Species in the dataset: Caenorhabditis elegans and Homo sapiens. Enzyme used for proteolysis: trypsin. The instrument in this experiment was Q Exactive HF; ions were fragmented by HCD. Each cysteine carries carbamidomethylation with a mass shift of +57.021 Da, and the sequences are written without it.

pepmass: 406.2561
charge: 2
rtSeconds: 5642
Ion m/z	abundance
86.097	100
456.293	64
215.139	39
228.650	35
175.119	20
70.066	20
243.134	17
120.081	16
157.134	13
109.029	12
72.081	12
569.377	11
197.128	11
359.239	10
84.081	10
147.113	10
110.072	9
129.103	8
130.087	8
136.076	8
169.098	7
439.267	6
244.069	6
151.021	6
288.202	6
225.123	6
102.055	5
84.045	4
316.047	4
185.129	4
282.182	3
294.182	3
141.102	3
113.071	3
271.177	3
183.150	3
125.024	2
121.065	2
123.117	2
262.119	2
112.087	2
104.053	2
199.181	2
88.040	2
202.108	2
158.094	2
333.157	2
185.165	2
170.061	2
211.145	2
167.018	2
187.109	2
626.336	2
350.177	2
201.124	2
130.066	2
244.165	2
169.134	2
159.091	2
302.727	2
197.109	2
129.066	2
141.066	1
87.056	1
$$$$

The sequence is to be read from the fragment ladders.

Precursor m/z 406.2561, charge 2+, neutral mass 810.498 Da.

y series | from C-terminus | start H2O + H+ (19.018):
y1 175.119: +156.101 = R
y2 288.202: +113.083 = L/I
y3 359.239: +71.037 = A
y4 456.293: +97.054 = P
y5 569.377: +113.084 = L/I
From the end of the y ladder to the whole peptide (MH+): 242.13 = a gap that could be E + L/I, or K + N

These singly charged ions give only part of the sequence: <242.13>LPALR. Leu and Ile weigh the same, so both are written L.

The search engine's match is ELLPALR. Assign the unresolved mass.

242.13: EL, 242.127 by calculation
The whole peptide comes to 810.496 Da, against 810.498 measured.

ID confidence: strong, 95%
Peaks accounted for: 175.119 y(1), 288.202 y(2), 359.239 y(3), 456.293 y(4), 228.650 y(4)++, 569.377 y(5), 243.134 b(2), 158.094 y(1)-NH3, 271.177 y(2)-NH3, 439.267 y(4)-NH3, 225.123 b(2)-H2O, 102.055 a(1), 215.139 a(2), 141.102 int(PA-CO), 157.134 int(AL-CO), 169.098 int(PA), 183.150 int(LP-CO), 185.129 int(AL), 211.145 int(LP), 282.182 int(LPA), 70.066 Imm-P, 84.045 Imm-E-H2O, 86.097 Imm-L/I, 112.087 Imm-R-NH3